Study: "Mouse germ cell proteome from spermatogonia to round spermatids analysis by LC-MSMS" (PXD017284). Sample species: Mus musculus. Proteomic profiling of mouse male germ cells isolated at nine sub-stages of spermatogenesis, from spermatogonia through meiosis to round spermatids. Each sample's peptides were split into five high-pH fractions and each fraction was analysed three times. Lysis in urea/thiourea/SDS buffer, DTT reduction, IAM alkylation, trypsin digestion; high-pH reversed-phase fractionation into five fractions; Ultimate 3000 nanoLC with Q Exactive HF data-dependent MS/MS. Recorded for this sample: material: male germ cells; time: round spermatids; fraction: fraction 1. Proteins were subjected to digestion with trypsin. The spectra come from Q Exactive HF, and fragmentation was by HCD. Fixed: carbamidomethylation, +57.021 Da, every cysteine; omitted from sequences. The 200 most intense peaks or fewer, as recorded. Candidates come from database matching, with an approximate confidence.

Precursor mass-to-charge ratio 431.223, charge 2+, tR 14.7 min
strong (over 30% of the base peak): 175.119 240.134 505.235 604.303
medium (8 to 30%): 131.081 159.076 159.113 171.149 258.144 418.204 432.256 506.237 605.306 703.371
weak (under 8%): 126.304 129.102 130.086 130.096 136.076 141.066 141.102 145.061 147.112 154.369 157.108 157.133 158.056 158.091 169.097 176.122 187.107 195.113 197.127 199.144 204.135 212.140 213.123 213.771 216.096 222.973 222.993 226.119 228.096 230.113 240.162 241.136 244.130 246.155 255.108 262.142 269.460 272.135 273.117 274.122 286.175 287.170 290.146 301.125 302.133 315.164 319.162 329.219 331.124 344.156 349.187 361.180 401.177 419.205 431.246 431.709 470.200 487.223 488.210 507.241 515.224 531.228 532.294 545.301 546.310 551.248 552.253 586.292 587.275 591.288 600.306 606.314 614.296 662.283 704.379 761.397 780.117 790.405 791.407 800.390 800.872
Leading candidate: ASVVSGADR (99%)
Formula: C34H60N12O14
Monoisotopic mass: 860.4352 Da
Explained intensity: 85%
Bonds covered: 8 of 8
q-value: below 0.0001
Residues the ladder does not order: none
Interpreted peaks:
| m/z | ion |
|---|---|
| 175.119 | y1 |
| 290.146 | y2 |
| 361.180 | y3 |
| 418.204 | y4 |
| 505.235 | y5 |
| 604.303 | y6 |
| 703.371 | y7 |
| 790.405 | y8 |
| 159.076 | b2 |
| 258.144 | b3 |
| 157.108 | y1-H2O |
| 158.091 | y1-NH3 |
| 272.135 | y2-H2O |
| 273.117 | y2-NH3 |
| 344.156 | y3-NH3 |
| 401.177 | y4-NH3 |
| 487.223 | y5-H2O |
| 488.210 | y5-NH3 |
| 586.292 | y6-H2O |
| 587.275 | y6-NH3 |
| 141.066 | b2-H2O |
| 240.134 | b3-H2O |
| 131.081 | a2 |
| 145.061 | internal SG |
| 159.113 | internal SV-CO |
| 169.097 | internal SV-H2O |
| 171.149 | internal VV-CO |
| 187.107 | internal SV |
| 199.144 | internal VV |
| 216.096 | internal SGA |
| 226.119 | internal VSG-H2O |
| 244.130 | internal VSG |
| 286.175 | internal SVV |
| 315.164 | internal VSGA |
| 331.124 | internal SGAD |
| 176.122 | y1 isotope |
| 241.136 | b3-H2O isotope |
| 274.122 | y2-NH3 isotope |
| 419.205 | y4 isotope |
| 506.237 | y5 isotope |
| 507.241 | y5 2nd isotope |
| 605.306 | y6 isotope |
| 606.314 | y6 2nd isotope |
| 704.379 | y7 isotope |
| 791.407 | y8 isotope |